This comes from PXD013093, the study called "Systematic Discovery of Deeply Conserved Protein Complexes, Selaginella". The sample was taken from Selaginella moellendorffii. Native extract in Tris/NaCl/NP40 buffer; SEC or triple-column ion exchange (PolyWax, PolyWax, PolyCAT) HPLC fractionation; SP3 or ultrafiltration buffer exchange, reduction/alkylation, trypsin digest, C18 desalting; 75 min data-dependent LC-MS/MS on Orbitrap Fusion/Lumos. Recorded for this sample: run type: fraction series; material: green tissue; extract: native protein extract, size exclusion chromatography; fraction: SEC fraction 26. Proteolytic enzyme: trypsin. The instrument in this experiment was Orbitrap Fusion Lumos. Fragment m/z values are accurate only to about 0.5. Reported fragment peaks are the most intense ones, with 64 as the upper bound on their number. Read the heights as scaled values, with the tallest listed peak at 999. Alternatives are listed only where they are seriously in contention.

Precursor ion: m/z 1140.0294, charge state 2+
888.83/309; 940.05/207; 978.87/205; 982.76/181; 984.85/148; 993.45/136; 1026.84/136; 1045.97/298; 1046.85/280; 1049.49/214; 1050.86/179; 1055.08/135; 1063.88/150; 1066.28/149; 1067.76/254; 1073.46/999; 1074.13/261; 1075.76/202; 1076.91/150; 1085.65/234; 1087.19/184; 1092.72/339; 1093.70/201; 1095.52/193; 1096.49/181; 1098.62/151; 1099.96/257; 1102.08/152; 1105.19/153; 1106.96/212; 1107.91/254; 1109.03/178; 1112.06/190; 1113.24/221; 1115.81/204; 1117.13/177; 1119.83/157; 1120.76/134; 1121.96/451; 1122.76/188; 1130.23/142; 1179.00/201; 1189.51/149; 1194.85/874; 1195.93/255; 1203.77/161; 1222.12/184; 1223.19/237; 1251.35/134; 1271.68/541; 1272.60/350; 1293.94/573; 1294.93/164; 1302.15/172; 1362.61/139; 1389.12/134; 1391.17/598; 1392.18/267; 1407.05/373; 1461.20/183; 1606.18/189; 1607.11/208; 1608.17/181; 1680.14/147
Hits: {"SYDSFSWIVSEEEFLQNAK": "50%"}
Fragment assignments:
888.83/309 "none"; 940.05/207 "none"; 978.87/205 "y_8"; 982.76/181 "none"; 984.85/148 "none"; 993.45/136 "none"; 1026.84/136 "none"; 1045.97/298 "none"; 1046.85/280 "none"; 1049.49/214 "none"; 1050.86/179 "none"; 1055.08/135 "none"; 1063.88/150 "none"; 1066.28/149 "none"; 1067.76/254 "b_9-H2O"; 1073.46/999 "none"; 1074.13/261 "none"; 1075.76/202 "none"; 1076.91/150 "none"; 1085.65/234 "b_9"; 1087.19/184 "none"; 1092.72/339 "none"; 1093.70/201 "none"; 1095.52/193 "none"; 1096.49/181 "none"; 1098.62/151 "none"; 1099.96/257 "none"; 1102.08/152 "none"; 1105.19/153 "none"; 1106.96/212 "none"; 1107.91/254 "y_9"; 1109.03/178 "y_9 M+1"; 1112.06/190 "none"; 1113.24/221 "none"; 1115.81/204 "none"; 1117.13/177 "none"; 1119.83/157 "none"; 1120.76/134 "none"; 1121.96/451 "none"; 1122.76/188 "none"; 1130.23/142 "none"; 1179.00/201 "none"; 1189.51/149 "none"; 1194.85/874 "y_10"; 1195.93/255 "y_10 M+1"; 1203.77/161 "none"; 1222.12/184 "none"; 1223.19/237 "none"; 1251.35/134 "none"; 1271.68/541 "none"; 1272.60/350 "none"; 1293.94/573 "y_11"; 1294.93/164 "y_11 M+1"; 1302.15/172 "none"; 1362.61/139 "none"; 1389.12/134 "none"; 1391.17/598 "none"; 1392.18/267 "none"; 1407.05/373 "y_12"; 1461.20/183 "none"; 1606.18/189 "none"; 1607.11/208 "none"; 1608.17/181 "none"; 1680.14/147 "y_14"